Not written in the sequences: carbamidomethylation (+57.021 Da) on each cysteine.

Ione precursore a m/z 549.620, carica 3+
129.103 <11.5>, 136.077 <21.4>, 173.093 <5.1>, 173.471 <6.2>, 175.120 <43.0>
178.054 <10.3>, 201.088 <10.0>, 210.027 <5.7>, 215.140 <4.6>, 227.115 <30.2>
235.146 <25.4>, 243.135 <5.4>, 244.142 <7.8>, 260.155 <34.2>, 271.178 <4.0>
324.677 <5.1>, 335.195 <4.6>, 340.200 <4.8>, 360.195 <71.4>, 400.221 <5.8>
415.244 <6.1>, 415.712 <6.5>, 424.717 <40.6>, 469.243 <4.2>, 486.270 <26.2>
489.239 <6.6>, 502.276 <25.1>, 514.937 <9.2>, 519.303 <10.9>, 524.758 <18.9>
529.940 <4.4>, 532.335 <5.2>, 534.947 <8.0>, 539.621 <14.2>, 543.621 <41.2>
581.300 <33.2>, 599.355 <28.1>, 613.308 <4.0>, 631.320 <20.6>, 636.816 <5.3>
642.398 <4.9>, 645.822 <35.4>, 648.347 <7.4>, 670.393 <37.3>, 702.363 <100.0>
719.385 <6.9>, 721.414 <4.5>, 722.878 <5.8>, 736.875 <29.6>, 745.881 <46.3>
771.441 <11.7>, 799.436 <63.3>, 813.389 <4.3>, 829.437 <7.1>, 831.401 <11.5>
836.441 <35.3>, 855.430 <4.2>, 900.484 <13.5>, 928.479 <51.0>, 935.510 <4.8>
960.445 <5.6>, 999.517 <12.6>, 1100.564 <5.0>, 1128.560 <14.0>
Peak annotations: internal AE-CO = 173.093, y1+ = 175.120, internal AE = 201.088, internal LE-CO = 215.140, b2-NH3+ = 227.115, internal LE = 243.135, b2+ = 244.142, y4++ = 260.155, y5++ = 324.677, b3-NH3+ = 340.200, y6++ = 360.195, b7++ = 400.221, y3-NH3+ = 415.244, y7-H2O++ = 415.712, y7++ = 424.717, b4-NH3+ = 469.243, b4+ = 486.270, y8++ = 489.239, y4-NH3+ = 502.276, y4+ = 519.303, y9++ = 524.758, p-H2O+++ = 543.621, y10++ = 581.300, b5+ = 599.355, y5-NH3+ = 631.320, y11-H2O++ = 636.816, a6+ = 642.398, y11++ = 645.822, y5+ = 648.347, b6+ = 670.393, y12++ = 702.363, y6+ = 719.385, b13++ = 736.875, a7+ = 771.441, b7+ = 799.436, y7-NH3+ = 831.401, a8+ = 900.484, b8+ = 928.479, y8-NH3+ = 960.445, b9+ = 999.517, a10+ = 1100.564, b10+ = 1128.560
Leading candidate: SRLEIAEEAESTRR - 99%
Chemical formula: C66H115N23O26 | Monoisotopic mass: 1645.8384 Da | Intensity explained: 79% | Source protein: Large ribosomal subunit protein uL29 (rpmC, Q1Q149) | Position in protein: 10-23 | Protein's organism: Kuenenia stuttgartiensis | Residues the ladder does not order: S1-R2, S11-R13

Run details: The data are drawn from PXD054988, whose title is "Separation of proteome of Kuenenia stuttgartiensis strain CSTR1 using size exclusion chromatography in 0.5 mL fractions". The material is from Candidatus Kuenenia stuttgartensis. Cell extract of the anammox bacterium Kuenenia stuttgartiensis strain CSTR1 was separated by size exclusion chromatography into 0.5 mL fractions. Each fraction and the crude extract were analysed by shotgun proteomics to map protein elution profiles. Experimental condition: run type: fraction series; strain: CSTR1; material: cell extract; extract: size exclusion fraction F3 (0.5 mL); fraction: F3. Enzyme used for proteolysis: trypsin. Note that the data were acquired on Orbitrap Fusion with HCD fragmentation.